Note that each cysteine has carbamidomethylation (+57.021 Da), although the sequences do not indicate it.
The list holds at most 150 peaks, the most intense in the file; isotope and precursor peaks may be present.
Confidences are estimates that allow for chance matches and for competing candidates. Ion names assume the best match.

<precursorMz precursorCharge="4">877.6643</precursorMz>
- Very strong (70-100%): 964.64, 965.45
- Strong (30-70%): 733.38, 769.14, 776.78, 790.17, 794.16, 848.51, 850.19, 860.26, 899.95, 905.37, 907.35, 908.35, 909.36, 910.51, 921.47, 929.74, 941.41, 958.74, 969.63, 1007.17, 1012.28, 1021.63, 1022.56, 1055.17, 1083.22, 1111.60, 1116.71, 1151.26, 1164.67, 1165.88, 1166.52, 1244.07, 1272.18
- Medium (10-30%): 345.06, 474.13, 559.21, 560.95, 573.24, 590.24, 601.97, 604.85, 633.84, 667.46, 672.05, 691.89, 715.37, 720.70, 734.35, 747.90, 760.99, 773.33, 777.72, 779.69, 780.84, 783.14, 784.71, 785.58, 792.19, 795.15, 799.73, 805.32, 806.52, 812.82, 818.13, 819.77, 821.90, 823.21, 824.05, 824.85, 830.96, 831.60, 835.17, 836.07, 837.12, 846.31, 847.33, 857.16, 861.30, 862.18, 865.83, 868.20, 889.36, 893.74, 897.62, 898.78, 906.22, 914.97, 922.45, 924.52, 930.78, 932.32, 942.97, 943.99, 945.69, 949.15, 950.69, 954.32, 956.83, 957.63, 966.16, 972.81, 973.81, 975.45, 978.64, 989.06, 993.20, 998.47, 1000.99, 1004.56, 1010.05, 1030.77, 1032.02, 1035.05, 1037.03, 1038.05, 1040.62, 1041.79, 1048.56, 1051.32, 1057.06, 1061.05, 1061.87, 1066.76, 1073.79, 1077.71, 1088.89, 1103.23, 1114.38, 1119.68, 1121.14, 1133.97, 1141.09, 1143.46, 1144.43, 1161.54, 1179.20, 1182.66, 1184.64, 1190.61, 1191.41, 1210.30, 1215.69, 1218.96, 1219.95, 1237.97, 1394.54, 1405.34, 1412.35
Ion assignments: y3 at 345.06, y4 at 474.13, y5 at 573.24, y10 at 1184.64, y16(2+) at 921.47, y18(2+) at 1021.63, y19(2+) at 1057.06, y20(2+) at 1121.14, y24(3+) at 905.37, b6 at 794.16, b7 at 907.35, b8 at 1004.56, b11 at 1394.54, b21(2+) at 1190.61, b22(2+) at 1272.18, y7 or y22(3+) at 835.17, y8 or y17(2+) at 964.64, b6 iso1 at 795.15
Rank 1: IEFEQFLPMMQAISNNKDQ[Deamidated]GGYEDFVEGLR via the M+1 peak (fairly high)
Chemical formula: C155H232N38O51S2; Monoisotopic mass: 3505.6170 Da; Matched intensity: 17%; Cleavages seen: 13 of 29; Order not fixed by the main ion series: I1-F6, I13-S14, N15-G20, E23-F25, G28-R30

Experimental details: Enzyme: trypsin. Fragmentation used: CID. The fragment scans are low resolution (about ±0.5 m/z).